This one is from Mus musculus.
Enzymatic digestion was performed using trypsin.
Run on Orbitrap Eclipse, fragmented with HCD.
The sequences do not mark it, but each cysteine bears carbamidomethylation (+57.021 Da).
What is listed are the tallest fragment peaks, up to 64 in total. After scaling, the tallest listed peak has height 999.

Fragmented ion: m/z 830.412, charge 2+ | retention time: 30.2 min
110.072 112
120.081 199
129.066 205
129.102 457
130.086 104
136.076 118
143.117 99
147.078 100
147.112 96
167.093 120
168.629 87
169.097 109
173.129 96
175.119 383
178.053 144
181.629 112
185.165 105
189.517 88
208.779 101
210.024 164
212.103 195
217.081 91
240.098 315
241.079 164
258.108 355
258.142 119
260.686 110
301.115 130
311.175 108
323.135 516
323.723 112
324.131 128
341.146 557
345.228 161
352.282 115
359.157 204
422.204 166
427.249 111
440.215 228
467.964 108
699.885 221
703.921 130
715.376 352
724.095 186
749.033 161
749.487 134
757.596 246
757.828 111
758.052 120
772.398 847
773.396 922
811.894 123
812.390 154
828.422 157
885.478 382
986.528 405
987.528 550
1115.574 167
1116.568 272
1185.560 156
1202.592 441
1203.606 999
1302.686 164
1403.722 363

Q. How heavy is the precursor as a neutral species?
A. Taking the proton mass 1.00728 off the m/z and then multiplying by 2 gives 1658.809 Da.

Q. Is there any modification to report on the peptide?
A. The answer is no.

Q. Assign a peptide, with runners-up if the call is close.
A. EQTVSETLGPSGEAVR
Estimated probability: 99%

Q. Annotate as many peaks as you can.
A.
175.119,y1 +R
345.228,y3 +AV
715.376,y7
772.398,y8 +G
885.478,y9 +L
986.528,y10 +T
1115.574,y11 +E
1202.592,y12 +S
258.108,b2 +EQ
359.157,b3 +T
1185.560,y12-NH3
240.098,b2-H2O
241.079,b2-NH3
341.146,b3-H2O
440.215,b4-H2O

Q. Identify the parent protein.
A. Protein FAM83H (Fam83h, Q148V8), residues 705 to 720.

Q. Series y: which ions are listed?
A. y1, y3, y7, y8, y9, y10, y11 and y12.

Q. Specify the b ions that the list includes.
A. b2 and b3.